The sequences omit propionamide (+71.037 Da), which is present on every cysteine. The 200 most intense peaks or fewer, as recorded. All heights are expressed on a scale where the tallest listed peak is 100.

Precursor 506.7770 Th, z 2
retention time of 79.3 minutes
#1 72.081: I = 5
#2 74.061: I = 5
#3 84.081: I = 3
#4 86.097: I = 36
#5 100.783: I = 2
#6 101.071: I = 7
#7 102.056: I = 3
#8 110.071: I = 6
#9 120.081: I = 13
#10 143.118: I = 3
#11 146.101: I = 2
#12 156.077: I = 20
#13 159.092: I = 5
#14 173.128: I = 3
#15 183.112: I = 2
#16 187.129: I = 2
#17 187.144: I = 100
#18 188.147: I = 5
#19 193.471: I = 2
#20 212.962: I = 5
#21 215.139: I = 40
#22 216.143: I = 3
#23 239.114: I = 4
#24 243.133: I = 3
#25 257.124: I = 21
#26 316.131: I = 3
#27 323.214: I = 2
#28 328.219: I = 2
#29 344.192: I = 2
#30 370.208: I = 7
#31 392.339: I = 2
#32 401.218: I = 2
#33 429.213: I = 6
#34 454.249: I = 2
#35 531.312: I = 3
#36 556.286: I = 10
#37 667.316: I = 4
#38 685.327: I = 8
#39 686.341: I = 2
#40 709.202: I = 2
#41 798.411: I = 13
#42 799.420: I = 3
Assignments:
156.077	y1
257.124	y2
370.208	y3
556.286	y4
685.327	y5
798.411	y6
215.139	b2
328.219	b3
239.114	y2-H2O
667.316	y5-H2O
74.061	a1
187.144	a2
243.133	internal LE
316.131	internal EW
401.218	internal WLT
429.213	internal LEW
86.097	immonium L/I
102.056	immonium E
110.071	immonium H
159.092	immonium W
188.147	a2 iso1
216.143	b2 iso1
799.420	y6 iso1
Rank 1: TLLEWLTH
Confidence in the match: 99%
Molecular formula: C48H73N11O13
Theoretical neutral mass: 1011.5389 Da
Error: +0.5 ppm
Intensity explained: 83%
Protein's organism: Bos taurus
Order not fixed by the main ion series: T1-L2

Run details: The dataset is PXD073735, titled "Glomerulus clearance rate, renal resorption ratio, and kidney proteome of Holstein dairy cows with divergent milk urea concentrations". The biological source of the sample is Bos taurus. The sample: strain: German Holstein; material: kidney cortex and medulla; medium: total mixed ration, 15% crude protein. Cleavage enzyme: trypsin. Source instrument: Q Exactive HF.